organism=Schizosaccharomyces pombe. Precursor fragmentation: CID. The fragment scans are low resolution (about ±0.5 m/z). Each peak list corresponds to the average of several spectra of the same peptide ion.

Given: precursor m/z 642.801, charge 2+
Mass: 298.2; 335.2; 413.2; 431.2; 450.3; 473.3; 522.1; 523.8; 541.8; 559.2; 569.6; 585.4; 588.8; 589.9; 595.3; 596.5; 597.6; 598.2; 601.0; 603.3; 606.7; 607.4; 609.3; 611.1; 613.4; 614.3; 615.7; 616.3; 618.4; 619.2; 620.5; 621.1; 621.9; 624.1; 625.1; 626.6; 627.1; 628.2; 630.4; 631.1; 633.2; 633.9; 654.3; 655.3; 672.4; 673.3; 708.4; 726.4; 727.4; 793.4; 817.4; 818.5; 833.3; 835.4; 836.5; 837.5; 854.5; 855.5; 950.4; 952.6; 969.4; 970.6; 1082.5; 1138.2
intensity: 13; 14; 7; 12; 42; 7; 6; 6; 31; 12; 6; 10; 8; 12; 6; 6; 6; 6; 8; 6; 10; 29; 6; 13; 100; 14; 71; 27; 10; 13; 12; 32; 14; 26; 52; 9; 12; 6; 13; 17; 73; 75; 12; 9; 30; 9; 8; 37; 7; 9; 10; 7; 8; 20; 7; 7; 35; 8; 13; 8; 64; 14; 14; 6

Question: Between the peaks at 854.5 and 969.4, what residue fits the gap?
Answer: Taking the difference yields 114.9, in agreement with aspartate (D), residue mass 115.0.

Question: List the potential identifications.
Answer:
  DSLDQIYDSTK: 0.99

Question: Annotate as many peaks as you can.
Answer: y3 335.2, y4 450.3, y5 613.4, y6 726.4, y7 854.5, y8 969.4, y9 1082.5, y9(2+) 541.8, y10(2+) 585.4, b4 431.2, b5 559.2, b6 672.4, b7 835.4, b8 950.4, y5-H2O 595.3, y6-H2O 708.4, y7-NH3 837.5, b3-H2O 298.2, b4-H2O 413.2, b6-H2O 654.3, b7-H2O 817.4, precursor-H2O(2+) 633.9, y5+i 614.3, b6+i 673.3, y6+i 727.4, y7+i 855.5, y8+i 970.6

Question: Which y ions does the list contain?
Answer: y3, y4, y5, y6, y7, y8, y9 and y10.

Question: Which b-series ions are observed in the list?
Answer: b4, b5, b6, b7 and b8.

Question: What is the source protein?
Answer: Transcription initiation factor TFIID subunit 2 (taf2, P87121), residues 371 to 381.